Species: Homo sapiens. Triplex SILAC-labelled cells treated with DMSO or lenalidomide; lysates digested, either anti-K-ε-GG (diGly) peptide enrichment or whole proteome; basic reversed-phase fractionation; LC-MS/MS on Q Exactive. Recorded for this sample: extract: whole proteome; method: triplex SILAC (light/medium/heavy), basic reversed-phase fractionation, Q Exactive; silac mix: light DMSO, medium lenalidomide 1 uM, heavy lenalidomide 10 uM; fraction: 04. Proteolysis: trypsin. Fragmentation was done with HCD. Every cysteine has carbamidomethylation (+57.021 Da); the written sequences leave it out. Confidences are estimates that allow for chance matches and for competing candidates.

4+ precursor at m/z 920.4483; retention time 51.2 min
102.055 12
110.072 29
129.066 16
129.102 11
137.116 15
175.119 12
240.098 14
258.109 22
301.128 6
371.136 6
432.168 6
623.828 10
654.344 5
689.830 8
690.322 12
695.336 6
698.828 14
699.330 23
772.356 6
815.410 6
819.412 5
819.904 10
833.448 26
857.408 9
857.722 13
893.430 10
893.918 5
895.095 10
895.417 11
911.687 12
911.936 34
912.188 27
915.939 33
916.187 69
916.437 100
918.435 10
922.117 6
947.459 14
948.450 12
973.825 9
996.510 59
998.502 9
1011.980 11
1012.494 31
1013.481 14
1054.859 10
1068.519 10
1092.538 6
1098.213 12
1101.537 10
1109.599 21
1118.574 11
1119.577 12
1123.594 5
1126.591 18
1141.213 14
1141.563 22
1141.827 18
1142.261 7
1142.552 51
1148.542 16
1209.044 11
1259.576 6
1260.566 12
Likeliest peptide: EQMEKDIQEHKFIEAGQYNNHLYGTSVQSVR - 0.90
Modified residues: none
Elemental formula: C159H244N46O53S
Error: +2.9 ppm
Protein match: Disks large homolog 1 (DLG1, Q12959)
Protein positions: 767-797
Organism: Homo sapiens
Observed mass: 3677.764 Da
Assigned peaks: prec-NH3⁴⁺ isotope = 916.437 | prec-NH3⁴⁺ = 916.187 | y9 = 996.510 | y16²⁺ = 911.936 | prec-H2O⁴⁺ = 915.939 | b17-H2O²⁺ = 1012.494 | immonium H = 110.072 | y8 = 833.448 | b11²⁺ isotope = 699.330 | b2 = 258.109 | y10 = 1109.599 | int(AG) = 129.066 | y29³⁺ = 1141.213 | b11²⁺ = 698.828 | y17²⁺ = 947.459 | b2-H2O = 240.098 | b16-H2O²⁺ = 948.450 | y1 = 175.119 | a1 = 102.055 | b11-NH3²⁺ = 690.322 | y18²⁺ = 1011.980 | y11²⁺ = 623.828 | b22³⁺ = 895.095 | b13-H2O²⁺ = 819.904 | b14²⁺ = 893.430 | y19²⁺ = 1068.519 | b21³⁺ = 857.408 | b11-H2O²⁺ = 689.830 | b12²⁺ = 772.356 | b3-H2O = 371.136 | y14²⁺ = 819.412